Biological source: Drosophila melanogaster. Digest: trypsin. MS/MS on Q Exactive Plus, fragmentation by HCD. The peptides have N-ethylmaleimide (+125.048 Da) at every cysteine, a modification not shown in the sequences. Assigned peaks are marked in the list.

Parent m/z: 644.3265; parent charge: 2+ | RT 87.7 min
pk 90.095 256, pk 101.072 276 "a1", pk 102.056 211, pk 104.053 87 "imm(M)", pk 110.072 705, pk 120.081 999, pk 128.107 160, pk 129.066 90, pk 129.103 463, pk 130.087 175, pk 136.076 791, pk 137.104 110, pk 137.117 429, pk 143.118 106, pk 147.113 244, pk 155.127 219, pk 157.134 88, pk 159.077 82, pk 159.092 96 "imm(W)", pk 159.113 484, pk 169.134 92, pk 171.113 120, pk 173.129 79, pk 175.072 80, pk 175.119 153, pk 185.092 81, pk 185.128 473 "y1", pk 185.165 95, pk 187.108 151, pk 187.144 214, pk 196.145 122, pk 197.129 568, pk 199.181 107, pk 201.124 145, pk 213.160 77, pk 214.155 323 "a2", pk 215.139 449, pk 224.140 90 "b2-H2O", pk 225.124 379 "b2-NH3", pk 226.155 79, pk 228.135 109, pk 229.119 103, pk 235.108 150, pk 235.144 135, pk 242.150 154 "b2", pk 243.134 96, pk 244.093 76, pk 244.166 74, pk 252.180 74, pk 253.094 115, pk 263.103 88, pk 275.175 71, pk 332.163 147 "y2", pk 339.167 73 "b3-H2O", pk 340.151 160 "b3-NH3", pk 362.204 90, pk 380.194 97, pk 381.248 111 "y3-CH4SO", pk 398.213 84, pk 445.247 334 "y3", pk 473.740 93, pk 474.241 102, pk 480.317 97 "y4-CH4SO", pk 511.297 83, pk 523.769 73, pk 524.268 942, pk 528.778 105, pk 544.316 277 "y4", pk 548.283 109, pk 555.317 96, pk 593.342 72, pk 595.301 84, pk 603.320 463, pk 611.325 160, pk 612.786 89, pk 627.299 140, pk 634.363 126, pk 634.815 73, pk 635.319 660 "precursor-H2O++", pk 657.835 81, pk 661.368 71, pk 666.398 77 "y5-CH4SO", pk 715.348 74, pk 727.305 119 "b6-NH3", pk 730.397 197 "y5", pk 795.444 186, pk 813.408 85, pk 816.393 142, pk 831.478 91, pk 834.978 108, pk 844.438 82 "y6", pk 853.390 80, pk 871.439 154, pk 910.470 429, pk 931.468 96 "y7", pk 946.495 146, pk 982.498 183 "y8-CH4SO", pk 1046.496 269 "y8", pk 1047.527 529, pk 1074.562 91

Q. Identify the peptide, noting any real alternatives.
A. QLDSNWVLM(+15.99)R(+10.01)
ID confidence: 99%
Also possible: none

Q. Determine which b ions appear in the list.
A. b2.